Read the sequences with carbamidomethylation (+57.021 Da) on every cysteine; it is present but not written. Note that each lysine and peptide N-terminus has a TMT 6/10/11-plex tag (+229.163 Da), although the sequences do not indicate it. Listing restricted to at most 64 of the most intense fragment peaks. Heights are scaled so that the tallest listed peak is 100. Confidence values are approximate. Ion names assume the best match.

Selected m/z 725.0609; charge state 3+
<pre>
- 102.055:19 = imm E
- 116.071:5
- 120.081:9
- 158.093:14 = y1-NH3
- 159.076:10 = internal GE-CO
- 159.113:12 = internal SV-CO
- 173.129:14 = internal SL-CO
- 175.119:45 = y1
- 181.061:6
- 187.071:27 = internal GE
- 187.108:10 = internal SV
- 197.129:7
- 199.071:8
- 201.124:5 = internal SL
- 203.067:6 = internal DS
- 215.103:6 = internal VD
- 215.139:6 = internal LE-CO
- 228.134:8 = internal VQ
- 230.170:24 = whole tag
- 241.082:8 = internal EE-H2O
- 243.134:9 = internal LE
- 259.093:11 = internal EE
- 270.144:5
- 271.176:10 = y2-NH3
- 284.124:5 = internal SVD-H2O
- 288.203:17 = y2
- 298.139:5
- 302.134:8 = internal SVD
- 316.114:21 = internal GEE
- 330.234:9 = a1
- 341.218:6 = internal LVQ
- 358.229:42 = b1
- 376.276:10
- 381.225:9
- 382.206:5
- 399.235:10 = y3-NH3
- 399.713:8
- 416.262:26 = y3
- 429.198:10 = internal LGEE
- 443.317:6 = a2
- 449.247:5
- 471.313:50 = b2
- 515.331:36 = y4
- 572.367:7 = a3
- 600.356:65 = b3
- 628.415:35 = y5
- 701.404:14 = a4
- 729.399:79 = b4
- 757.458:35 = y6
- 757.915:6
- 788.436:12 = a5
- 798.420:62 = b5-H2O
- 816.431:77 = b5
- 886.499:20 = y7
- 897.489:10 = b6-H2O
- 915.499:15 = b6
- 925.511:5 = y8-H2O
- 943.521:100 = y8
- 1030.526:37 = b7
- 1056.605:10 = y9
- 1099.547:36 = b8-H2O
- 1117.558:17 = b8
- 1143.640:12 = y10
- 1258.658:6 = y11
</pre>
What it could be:
1) QLEESVDSLGEELVQLR: high, 99%
PTMs: only the fixed ones | Molecular formula: C90[13C]4H158N23[15N]O34 | Backbone bonds with an ion: 16 of 16 | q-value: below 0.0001 | Protein match: Kinesin-1 heavy chain (Kif5b, Q61768) | Protein's organism: Mus musculus | Neutral mass: 2172.161 Da

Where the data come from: Sample origin: Mus musculus. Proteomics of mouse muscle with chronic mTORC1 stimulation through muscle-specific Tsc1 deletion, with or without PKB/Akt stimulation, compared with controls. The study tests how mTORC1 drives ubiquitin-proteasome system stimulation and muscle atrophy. Sample conditions: material: skeletal muscle. The digesting enzyme was trypsin. The experiment used Q Exactive HF as its mass spectrometer.